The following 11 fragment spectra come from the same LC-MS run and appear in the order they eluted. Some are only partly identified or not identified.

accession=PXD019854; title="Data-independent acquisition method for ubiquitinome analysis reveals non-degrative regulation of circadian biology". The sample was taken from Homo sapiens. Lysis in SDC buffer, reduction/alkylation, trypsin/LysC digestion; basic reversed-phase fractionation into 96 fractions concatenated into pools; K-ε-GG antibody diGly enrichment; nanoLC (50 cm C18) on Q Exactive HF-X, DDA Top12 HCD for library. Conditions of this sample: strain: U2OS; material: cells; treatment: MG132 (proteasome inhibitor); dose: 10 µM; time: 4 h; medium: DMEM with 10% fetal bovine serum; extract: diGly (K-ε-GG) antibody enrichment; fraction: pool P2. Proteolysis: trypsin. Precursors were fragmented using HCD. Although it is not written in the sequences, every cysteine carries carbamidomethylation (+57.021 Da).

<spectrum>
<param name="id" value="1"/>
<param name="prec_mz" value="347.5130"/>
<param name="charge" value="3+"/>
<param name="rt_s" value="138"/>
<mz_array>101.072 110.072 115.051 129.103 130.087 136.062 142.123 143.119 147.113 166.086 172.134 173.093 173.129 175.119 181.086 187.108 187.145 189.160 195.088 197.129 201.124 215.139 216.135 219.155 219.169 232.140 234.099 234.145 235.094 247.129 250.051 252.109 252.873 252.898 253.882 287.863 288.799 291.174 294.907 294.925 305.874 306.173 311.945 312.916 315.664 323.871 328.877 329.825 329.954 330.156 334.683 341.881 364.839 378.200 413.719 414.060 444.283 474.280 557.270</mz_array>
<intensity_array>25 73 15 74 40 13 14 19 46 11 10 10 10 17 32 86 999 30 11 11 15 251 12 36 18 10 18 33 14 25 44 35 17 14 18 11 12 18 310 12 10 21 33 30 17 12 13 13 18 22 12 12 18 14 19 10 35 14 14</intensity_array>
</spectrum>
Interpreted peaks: y1 +R 175.119; y2 +G 232.140; y3 +K[+114.0429] 474.280; y4^2+ +H 306.173; y5^2+ +G 334.683; y6^2+ +S 378.200; y7^2+ +A 413.719; a2 187.108; immonium H 110.072
Possible identities:
1. DVASGHK[+114.0429]GR (confidence 0.90)

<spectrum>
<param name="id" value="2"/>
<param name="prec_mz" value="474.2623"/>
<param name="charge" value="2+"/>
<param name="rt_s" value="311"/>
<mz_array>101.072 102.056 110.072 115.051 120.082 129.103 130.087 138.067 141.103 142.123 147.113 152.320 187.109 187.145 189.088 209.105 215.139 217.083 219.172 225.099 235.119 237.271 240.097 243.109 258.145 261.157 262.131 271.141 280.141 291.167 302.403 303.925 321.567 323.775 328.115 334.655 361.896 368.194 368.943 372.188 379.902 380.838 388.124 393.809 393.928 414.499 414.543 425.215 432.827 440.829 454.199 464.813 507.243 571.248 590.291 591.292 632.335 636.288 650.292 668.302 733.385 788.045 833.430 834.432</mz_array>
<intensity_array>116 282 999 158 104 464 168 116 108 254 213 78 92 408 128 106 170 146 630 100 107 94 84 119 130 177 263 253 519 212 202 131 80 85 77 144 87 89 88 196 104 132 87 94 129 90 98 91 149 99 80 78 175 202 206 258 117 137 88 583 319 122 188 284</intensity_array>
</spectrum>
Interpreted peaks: y1 +K 147.113; y2 +N 261.157; y4 +K[+114.0429]E 632.335; y5 +T 733.385; y6 +T 834.432; b2 +LT 215.139; y1-H2O 129.103; y1-NH3 130.087; y3-H2O 372.188; a2 187.145; immonium E 102.056
Possible identities:
1. LTTK[+114.0429]ENK (confidence 0.85)

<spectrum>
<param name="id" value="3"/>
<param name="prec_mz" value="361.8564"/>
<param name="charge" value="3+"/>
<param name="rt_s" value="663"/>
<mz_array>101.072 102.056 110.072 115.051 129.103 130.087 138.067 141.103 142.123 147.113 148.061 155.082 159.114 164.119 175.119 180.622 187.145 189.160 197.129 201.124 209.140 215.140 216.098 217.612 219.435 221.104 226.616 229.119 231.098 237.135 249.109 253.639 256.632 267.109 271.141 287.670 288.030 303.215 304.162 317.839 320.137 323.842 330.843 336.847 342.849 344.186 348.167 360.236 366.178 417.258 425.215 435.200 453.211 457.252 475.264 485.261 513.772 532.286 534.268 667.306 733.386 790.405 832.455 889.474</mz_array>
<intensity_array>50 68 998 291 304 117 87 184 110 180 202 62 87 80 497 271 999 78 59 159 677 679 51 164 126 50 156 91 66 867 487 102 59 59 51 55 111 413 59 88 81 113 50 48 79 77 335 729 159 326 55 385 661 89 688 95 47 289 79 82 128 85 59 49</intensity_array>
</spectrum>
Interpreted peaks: y1 +R 175.119; y2 +K[+114.0429] 417.258; y3 +D 532.286; b2 +HV 237.135; b3 +E 366.178; b4 +S 453.211; b6 +VD 667.306; b3-H2O 348.167; b4-H2O 435.200; b5-H2O 534.268; a2 209.140; a4 425.215; immonium E 102.056; immonium H 110.072
Possible identities:
1. HVESVDK[+114.0429]R (confidence 0.90)

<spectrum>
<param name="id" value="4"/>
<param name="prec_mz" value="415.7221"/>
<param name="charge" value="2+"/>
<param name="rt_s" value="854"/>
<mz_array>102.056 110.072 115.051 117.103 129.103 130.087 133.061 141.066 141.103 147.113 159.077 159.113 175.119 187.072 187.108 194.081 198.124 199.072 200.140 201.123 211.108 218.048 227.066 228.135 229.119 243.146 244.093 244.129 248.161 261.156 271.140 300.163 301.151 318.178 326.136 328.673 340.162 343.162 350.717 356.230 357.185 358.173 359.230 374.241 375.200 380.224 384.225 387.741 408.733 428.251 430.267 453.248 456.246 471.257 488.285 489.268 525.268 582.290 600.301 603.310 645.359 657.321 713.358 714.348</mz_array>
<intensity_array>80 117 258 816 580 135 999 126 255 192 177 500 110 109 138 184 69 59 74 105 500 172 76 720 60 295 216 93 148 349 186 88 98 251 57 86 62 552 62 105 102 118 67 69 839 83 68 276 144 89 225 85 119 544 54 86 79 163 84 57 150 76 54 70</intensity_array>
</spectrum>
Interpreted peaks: none
Possible identities: no confident match

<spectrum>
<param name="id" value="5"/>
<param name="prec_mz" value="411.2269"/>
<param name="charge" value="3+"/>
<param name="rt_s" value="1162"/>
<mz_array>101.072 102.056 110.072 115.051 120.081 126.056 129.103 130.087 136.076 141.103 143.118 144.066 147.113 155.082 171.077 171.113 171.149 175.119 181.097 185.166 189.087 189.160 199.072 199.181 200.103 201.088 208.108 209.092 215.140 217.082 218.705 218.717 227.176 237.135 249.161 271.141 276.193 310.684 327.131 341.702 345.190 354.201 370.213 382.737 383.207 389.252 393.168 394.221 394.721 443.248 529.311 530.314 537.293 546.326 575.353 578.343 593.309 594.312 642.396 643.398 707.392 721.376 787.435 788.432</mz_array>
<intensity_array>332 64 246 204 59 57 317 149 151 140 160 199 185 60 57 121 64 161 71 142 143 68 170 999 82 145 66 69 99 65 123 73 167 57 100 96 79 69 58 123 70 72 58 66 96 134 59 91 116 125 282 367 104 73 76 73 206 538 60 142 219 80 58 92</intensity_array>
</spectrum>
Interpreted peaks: none
Possible identities: not identified

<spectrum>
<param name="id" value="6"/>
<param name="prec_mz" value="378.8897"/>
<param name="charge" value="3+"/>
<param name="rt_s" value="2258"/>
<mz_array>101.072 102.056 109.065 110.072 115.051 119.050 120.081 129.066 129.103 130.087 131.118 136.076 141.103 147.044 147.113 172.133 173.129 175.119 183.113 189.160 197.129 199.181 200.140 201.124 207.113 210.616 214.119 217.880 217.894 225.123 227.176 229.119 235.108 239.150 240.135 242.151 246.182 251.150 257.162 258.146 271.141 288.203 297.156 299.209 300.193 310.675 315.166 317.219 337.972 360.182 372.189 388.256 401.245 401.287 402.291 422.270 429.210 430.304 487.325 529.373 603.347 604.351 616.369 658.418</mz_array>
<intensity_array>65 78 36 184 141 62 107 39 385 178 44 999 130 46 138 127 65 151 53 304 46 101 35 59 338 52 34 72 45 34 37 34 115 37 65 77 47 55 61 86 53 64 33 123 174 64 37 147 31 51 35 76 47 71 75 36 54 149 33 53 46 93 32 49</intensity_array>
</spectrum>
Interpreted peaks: none
Possible identities: unidentified

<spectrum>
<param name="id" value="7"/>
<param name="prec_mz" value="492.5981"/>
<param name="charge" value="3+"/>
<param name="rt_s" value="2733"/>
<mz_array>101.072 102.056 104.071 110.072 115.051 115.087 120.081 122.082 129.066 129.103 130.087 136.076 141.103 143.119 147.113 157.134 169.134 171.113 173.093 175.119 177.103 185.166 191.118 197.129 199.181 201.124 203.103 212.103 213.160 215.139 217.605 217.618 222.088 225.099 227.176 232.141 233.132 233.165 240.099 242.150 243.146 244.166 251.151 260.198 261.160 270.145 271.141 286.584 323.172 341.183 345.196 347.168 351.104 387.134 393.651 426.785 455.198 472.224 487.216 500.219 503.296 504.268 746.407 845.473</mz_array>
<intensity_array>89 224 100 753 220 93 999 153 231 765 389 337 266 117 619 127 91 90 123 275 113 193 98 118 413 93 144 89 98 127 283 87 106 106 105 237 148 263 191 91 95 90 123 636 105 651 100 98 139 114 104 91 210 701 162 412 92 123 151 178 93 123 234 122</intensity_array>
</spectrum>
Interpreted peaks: y1 +K 147.113; y2 +I 260.198; y4 +ED 504.268; y5 +K[+114.0429] 746.407; y6 +V 845.473; y1-H2O 129.103; y1-NH3 130.087; b2-H2O 240.099; b3-H2O 387.134; b4-H2O 500.219; a1 102.056; int K[+114.0429]ED 487.216; immonium Q 101.072
Possible identities:
1. EQM[+15.9949]ILVK[+114.0429]EDIK (confidence 0.90)

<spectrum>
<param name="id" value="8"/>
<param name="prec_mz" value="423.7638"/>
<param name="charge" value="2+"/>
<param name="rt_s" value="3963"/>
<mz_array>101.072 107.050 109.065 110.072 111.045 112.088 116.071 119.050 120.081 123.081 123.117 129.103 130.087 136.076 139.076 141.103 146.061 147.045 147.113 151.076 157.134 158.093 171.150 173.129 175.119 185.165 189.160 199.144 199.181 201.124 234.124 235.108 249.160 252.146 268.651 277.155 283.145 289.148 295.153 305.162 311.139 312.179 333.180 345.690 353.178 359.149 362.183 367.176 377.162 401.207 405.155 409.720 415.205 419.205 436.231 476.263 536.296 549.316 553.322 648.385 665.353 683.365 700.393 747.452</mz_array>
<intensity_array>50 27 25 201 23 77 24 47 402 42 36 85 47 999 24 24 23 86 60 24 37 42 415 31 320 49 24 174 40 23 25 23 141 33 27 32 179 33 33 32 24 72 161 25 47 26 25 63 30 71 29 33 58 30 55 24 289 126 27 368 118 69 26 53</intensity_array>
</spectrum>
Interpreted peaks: y1 +R 175.119; y3 +NF 436.231; y4 +L 549.316; y5 +V 648.385; y6 +V 747.452; b2 +VV 199.144; y1-NH3 158.093; y2-NH3 305.162; y3-NH3 419.205; a2 171.150; immonium R-NH3 112.088; immonium F 120.081
Possible identities:
1. VVVLNFR (confidence 0.90)

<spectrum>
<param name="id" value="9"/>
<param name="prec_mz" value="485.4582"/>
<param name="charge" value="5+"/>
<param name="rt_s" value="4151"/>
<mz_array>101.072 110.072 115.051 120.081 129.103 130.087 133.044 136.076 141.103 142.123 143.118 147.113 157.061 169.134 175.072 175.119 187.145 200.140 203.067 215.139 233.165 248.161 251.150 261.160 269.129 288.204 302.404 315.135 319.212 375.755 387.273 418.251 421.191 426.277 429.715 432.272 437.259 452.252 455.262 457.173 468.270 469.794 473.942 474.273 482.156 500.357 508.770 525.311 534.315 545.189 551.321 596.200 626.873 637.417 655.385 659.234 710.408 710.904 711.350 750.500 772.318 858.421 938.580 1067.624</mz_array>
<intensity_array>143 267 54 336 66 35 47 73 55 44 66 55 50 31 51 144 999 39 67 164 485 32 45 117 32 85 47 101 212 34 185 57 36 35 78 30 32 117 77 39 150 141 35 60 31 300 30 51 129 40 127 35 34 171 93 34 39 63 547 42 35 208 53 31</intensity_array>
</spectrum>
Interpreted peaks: none
Possible identities: unidentified

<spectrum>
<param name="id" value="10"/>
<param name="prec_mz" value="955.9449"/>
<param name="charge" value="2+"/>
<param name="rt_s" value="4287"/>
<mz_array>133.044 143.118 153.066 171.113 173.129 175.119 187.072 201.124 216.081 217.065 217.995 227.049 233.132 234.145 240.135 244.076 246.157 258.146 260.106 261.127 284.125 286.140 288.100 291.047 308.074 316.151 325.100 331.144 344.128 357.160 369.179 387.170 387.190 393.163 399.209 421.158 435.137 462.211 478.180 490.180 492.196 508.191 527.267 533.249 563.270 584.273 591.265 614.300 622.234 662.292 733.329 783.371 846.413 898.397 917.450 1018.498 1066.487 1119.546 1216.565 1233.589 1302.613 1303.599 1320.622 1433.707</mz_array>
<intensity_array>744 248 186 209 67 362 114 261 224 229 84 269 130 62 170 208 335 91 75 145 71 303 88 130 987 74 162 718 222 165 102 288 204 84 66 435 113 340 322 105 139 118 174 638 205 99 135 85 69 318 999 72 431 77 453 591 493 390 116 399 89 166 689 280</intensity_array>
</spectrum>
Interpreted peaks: none
Possible identities: none found

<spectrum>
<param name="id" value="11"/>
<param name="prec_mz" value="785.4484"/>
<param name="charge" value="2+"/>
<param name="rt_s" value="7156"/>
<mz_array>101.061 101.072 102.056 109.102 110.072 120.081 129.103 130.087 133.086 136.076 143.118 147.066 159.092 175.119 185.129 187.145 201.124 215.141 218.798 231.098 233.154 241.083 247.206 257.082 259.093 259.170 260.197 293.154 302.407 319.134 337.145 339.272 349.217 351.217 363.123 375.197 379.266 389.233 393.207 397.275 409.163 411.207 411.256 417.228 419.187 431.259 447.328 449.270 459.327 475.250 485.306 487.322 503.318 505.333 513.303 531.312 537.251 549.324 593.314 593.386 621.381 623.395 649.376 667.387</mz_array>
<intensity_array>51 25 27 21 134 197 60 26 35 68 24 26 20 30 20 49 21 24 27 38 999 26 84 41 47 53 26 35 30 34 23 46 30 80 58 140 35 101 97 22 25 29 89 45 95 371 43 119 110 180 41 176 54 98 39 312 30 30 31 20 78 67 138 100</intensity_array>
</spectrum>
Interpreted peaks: none
Possible identities: no confident match